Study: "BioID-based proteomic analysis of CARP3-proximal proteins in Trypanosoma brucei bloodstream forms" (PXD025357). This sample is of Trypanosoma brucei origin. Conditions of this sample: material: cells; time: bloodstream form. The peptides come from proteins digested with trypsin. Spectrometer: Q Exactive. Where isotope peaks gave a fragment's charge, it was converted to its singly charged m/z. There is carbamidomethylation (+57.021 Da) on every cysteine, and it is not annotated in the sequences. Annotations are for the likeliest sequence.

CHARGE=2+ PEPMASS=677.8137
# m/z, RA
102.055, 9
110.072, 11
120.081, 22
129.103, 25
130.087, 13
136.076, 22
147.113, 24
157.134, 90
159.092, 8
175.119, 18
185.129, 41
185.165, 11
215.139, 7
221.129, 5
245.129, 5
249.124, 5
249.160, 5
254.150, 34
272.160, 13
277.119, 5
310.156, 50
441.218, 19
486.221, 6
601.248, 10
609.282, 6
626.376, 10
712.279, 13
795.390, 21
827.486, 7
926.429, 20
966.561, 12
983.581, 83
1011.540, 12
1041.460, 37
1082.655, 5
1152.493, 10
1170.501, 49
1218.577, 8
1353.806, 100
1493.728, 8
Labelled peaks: 157.134 = a2+ | 1170.501 = y7+ | 185.129 = b2+ | 1041.460 = y6+ | 129.103 = y1-H2O+ | 147.113 = y1+ | 136.076 = immonium Y | 795.390 = y4+ | 926.429 = y5+ | 441.218 = y3+ | 130.087 = y1-NH3+ | 1152.493 = y7-H2O+ | 601.248 = int. DMK(+226.08) | 102.055 = immonium E | 486.221 = int. MK(+226.08)
Sequences that fit:
1) ALEDMK(+226.08)MYK (probable)
Mods: biotinylation on K6
Elemental formula: C59H95N13O17S3
Theoretical neutral mass: 1353.6131 Da
Bonds covered: 6 of 8
Source protein: Protein FAM184A/B N-terminal domain-containing protein (Tb09.211.1230, Q38E32)
Species: Trypanosoma brucei
Measured neutral mass: 1353.613 Da
Order taken from the database: A1-L2, M7-Y8